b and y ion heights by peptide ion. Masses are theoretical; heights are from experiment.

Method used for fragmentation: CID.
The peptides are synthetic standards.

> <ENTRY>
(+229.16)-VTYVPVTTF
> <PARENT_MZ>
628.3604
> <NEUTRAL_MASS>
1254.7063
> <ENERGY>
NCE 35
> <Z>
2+
267.134 / 0.125 <y2>
329.239 / 0.075 <b1>
368.182 / 0.150 <y3>
564.303 / 0.850 <y5>
593.350 / 0.050 <b3>
663.371 / 0.025 <y6>
692.418 / 1.000 <b4>
888.539 / 0.425 <b6>
927.482 / 0.075 <y8>
989.587 / 0.250 <b7>

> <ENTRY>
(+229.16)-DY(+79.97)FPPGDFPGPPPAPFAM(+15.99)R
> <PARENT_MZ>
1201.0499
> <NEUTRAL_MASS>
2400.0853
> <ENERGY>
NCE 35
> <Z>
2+
345.197 / 0.020 <b1>
577.295 / 0.010 <y11^2>
588.227 / 0.060 <b2>
637.313 / 0.070 <y5>
708.350 / 0.060 <y6>
735.295 / 0.340 <b3>
736.853 / 0.020 <y14^2>
805.403 / 0.030 <y7>
832.348 / 0.040 <b4>
833.906 / 0.040 <y16^2>
902.455 / 0.050 <y8>
907.440 / 0.020 <y17^2>
929.401 / 0.020 <b5>
986.422 / 0.040 <b6>
999.508 / 0.140 <y9>
1028.955 / 0.010 <y18^2>
1056.530 / 0.070 <y10>
1101.449 / 1.000 <b7>
1153.582 / 0.650 <y11>
1248.518 / 0.240 <b8>
1300.651 / 0.510 <y12>
1345.570 / 0.020 <b9>
1402.592 / 0.120 <b10>
1415.678 / 0.020 <y13>
1472.699 / 0.040 <y14>
1499.645 / 0.030 <b11>
1569.752 / 0.050 <y15>
1666.805 / 0.150 <y16>
1764.787 / 0.060 <b14>
1813.873 / 0.020 <y17>

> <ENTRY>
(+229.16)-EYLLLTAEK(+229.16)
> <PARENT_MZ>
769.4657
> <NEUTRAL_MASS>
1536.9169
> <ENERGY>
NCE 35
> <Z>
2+
359.213 / 0.280 <b1>
376.276 / 0.370 <y1>
505.318 / 0.240 <y2>
522.276 / 0.400 <b2>
576.355 / 0.400 <y3>
590.363 / 0.020 <y8^2>
635.360 / 0.640 <b3>
677.403 / 0.720 <y4>
748.444 / 1.000 <b4>
790.487 / 0.450 <y5>
861.528 / 0.390 <b5>
903.571 / 0.370 <y6>
962.576 / 0.160 <b6>
1016.655 / 0.330 <y7>
1033.613 / 0.040 <b7>
1162.656 / 0.080 <b8>
1179.719 / 0.090 <y8>

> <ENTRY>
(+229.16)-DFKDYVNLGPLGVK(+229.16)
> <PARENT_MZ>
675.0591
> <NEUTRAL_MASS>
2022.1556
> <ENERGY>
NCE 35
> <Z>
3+
368.197 / 0.035 <b4^2>
371.755 / 0.802 <y5^2>
376.276 / 0.977 <y1>
400.266 / 0.349 <y6^2>
449.729 / 0.035 <b5^2>
456.808 / 0.186 <y7^2>
475.344 / 0.512 <y2>
492.266 / 0.047 <b2>
499.263 / 0.081 <b6^2>
513.829 / 0.314 <y8^2>
532.366 / 0.977 <y3>
556.285 / 0.186 <b7^2>
563.363 / 0.128 <y9^2>
612.827 / 0.732 <b8^2>
620.361 / 0.186 <b3>
641.337 / 1.000 <b9^2>
644.895 / 0.081 <y10^2>
645.450 / 0.244 <y4>
689.864 / 0.047 <b10^2>
702.408 / 0.058 <y11^2>
735.387 / 0.047 <b4>
742.502 / 0.849 <y5>
746.406 / 0.663 <b11^2>
766.456 / 0.291 <y12^2>
774.917 / 0.384 <b12^2>
799.524 / 0.732 <y6>
824.451 / 0.535 <b13^2>
898.451 / 0.105 <b5>
912.608 / 0.140 <y7>
997.519 / 0.116 <b6>
1026.651 / 0.093 <y8>
1111.562 / 0.093 <b7>
1125.719 / 0.023 <y9>
1224.646 / 0.105 <b8>
1281.668 / 0.291 <b9>

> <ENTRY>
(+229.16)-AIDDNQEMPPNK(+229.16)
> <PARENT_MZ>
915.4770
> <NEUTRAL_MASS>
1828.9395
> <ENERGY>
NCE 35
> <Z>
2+
301.207 / 0.040 <b1>
376.276 / 0.060 <y1>
414.291 / 0.050 <b2>
490.319 / 0.050 <y2>
529.318 / 0.210 <b3>
587.371 / 0.110 <y3>
644.345 / 0.330 <b4>
684.424 / 1.000 <y4>
758.388 / 0.060 <b5>
815.465 / 0.190 <y5>
886.447 / 0.100 <b6>
944.507 / 0.040 <y6>
1015.489 / 0.370 <b7>
1072.566 / 0.020 <y7>
1146.530 / 0.630 <b8>
1186.609 / 0.200 <y8>
1243.583 / 0.030 <b9>
1301.636 / 0.130 <y9>
1416.663 / 0.040 <y10>
1454.678 / 0.020 <b11>
1529.747 / 0.020 <y11>

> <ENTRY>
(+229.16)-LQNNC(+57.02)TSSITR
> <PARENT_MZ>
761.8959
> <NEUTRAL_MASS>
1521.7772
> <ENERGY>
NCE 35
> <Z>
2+
276.167 / 0.090 <y2>
343.254 / 0.560 <b1>
389.251 / 0.070 <y3>
412.700 / 0.060 <y7^2>
469.722 / 0.010 <y8^2>
471.313 / 0.460 <b2>
476.283 / 0.160 <y4>
563.315 / 0.210 <y5>
585.356 / 0.310 <b3>
590.772 / 0.040 <y10^2>
664.362 / 0.200 <y6>
699.399 / 0.480 <b4>
824.393 / 0.250 <y7>
859.429 / 0.270 <b5>
938.436 / 0.310 <y8>
960.477 / 0.310 <b6>
1047.509 / 0.310 <b7>
1052.479 / 0.700 <y9>
1134.541 / 0.340 <b8>
1180.537 / 1.000 <y10>
1247.625 / 0.350 <b9>
1348.673 / 0.490 <b10>

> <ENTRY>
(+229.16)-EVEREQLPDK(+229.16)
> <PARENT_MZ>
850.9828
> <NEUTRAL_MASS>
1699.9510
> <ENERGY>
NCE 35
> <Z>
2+
359.213 / 0.080 <b1>
376.276 / 0.790 <y1>
415.253 / 0.010 <y5^2>
436.737 / 0.010 <b5^2>
458.281 / 0.040 <b2>
491.303 / 0.030 <y2>
500.767 / 0.040 <b6^2>
557.309 / 0.030 <b7^2>
557.825 / 0.170 <y7^2>
587.324 / 0.090 <b3>
588.355 / 0.320 <y3>
605.835 / 0.020 <b8^2>
622.346 / 0.020 <y8^2>
663.349 / 0.610 <b9^2>
671.880 / 0.420 <y9^2>
701.440 / 0.150 <y4>
743.425 / 0.100 <b4>
829.498 / 0.330 <y5>
872.468 / 0.080 <b5>
958.541 / 0.100 <y6>
1000.526 / 0.120 <b6>
1113.610 / 0.220 <b7>
1114.642 / 0.190 <y7>
1210.663 / 0.020 <b8>
1243.684 / 0.020 <y8>
1325.690 / 1.000 <b9>
1342.753 / 0.030 <y9>

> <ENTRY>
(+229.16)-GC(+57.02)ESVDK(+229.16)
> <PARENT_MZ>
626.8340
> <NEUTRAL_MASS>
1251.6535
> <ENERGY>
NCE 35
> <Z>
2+
287.192 / 0.040 <b1>
339.205 / 0.010 <y4^2>
376.276 / 0.880 <y1>
403.727 / 0.010 <y5^2>
447.222 / 0.070 <b2>
483.742 / 0.020 <y6^2>
491.303 / 0.140 <y2>
576.265 / 0.260 <b3>
590.371 / 0.140 <y3>
663.297 / 0.090 <b4>
677.403 / 0.280 <y4>
762.365 / 0.120 <b5>
806.446 / 0.070 <y5>
877.392 / 1.000 <b6>
966.476 / 0.060 <y6>

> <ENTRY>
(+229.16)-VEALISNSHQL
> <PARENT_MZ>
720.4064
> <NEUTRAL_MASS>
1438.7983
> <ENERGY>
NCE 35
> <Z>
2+
329.239 / 0.026 <b1>
397.219 / 0.053 <y3>
458.281 / 0.053 <b2>
484.251 / 0.026 <y4>
491.769 / 0.013 <y9^2>
529.318 / 0.066 <b3>
590.830 / 0.368 <b9^2>
598.294 / 0.066 <y5>
642.402 / 0.145 <b4>
654.859 / 1.000 <b10^2>
685.326 / 0.079 <y6>
755.486 / 0.197 <b5>
798.410 / 0.026 <y7>
842.518 / 0.079 <b6>
911.495 / 0.013 <y8>
956.561 / 0.079 <b7>
982.532 / 0.026 <y9>
1043.593 / 0.197 <b8>
1111.574 / 0.026 <y10>
1180.652 / 0.079 <b9>